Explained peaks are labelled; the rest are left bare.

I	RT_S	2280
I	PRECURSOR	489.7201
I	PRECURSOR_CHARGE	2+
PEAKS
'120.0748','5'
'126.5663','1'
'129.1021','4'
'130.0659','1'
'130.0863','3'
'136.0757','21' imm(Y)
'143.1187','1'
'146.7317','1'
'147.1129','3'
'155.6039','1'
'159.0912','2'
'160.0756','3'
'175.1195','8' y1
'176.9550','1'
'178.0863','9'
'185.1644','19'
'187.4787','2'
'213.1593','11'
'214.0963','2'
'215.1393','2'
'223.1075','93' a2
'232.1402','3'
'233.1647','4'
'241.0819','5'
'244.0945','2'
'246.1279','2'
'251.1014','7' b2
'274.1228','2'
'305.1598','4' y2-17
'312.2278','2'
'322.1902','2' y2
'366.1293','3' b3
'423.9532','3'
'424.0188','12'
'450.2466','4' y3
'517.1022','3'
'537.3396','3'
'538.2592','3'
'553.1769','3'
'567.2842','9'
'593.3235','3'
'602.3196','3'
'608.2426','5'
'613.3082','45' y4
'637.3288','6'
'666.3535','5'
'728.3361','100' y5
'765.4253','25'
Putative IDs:
1. SYDYQFR 98%
Modifications: none
Calculated mass: 977.4243 Da
Mass error: +1.4 ppm
Intensity explained: 62%
Cleavages seen: 5 of 6
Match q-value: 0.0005
Neutral mass: 977.426 Da

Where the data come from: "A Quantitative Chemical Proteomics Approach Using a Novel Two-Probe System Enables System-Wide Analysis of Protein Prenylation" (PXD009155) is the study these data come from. Species listed for the study: Homo sapiens and Mus musculus. Cells labelled with YnF/YnGG; lysates clicked to AzRB capture reagent, NeutrAvidin enrichment, on-bead reduction, alkylation and trypsin digestion, stage-tip cleanup; whole proteome by chloroform-methanol precipitation and in-solution digestion; LC-MS/MS on Q Exactive. Proteins were proteolysed with trypsin. For these measurements the instrument was Q Exactive.